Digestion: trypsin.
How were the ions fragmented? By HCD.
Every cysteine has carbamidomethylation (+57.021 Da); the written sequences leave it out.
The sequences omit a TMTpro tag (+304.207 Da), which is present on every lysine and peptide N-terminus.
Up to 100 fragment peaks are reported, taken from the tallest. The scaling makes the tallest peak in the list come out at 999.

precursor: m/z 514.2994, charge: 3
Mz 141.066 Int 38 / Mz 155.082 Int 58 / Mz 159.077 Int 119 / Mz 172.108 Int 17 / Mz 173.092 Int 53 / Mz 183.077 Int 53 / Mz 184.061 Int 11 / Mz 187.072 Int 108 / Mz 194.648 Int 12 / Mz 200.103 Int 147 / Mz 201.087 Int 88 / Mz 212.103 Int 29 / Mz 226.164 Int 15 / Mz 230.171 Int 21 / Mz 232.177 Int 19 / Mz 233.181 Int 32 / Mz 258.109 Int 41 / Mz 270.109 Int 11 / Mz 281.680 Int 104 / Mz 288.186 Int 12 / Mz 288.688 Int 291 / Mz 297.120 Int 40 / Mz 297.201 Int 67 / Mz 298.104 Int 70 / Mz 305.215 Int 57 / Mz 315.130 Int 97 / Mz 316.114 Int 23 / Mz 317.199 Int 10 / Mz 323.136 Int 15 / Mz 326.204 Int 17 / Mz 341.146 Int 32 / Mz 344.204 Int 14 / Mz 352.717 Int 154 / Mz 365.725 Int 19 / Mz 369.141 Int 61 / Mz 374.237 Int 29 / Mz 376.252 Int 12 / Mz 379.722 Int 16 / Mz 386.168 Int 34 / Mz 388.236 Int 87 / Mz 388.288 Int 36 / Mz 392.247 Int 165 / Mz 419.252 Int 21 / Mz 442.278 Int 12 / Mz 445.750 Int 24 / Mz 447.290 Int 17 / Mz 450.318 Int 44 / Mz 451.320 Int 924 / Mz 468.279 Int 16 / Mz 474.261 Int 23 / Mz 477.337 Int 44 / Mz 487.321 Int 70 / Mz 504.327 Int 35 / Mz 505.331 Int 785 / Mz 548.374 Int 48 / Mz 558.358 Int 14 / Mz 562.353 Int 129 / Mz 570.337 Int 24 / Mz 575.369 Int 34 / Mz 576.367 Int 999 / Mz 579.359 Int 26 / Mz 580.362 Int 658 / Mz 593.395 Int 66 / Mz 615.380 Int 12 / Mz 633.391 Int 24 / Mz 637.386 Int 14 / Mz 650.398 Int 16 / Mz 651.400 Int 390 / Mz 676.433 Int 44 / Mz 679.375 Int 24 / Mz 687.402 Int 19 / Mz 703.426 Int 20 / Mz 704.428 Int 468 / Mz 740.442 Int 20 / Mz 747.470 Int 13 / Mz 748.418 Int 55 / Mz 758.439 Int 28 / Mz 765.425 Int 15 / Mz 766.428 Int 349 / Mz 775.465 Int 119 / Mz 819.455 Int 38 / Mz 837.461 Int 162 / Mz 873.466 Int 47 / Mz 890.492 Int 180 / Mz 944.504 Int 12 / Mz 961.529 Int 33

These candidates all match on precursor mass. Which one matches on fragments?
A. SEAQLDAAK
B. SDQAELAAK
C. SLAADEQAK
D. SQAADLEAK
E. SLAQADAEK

Option: E; peptide: SLAQADAEK. Matched ions (b and y): 5 for A, 5 for B, 5 for C, 6 for D and 14 for E.

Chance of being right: 0.99
Assignments: internal AD-CO at 159.077, internal AQ-CO at 172.108, internal AE-CO at 173.092, internal AE-H2O at 183.077, internal AD at 187.072, internal AQ at 200.103, internal AE at 201.087, y1++ at 226.164, internal ADA at 258.109, y2-H2O++ at 281.680, internal DAE-H2O at 298.104, intact tag at 305.215, internal QAD at 315.130, internal DAE at 316.114, y3-H2O++ at 317.199, y3++ at 326.204, internal AQAD at 386.168, b1 at 392.247, y1 at 451.320, y6-H2O++ at 474.261, a2 at 477.337, b2-H2O at 487.321, b2 at 505.331, a3 at 548.374, b3-H2O at 558.358, y2-H2O at 562.353, b3 at 576.367, y2 at 580.362, y3-H2O at 633.391, y3 at 651.400, a4 at 676.433, b4-NH3 at 687.402, b4 at 704.428, a5 at 747.470, y4-H2O at 748.418, b5-NH3 at 758.439, y4 at 766.428, b5 at 775.465, y5-H2O at 819.455, y5 at 837.461, b6-NH3 at 873.466, b6 at 890.492, b7-NH3 at 944.504, b7 at 961.529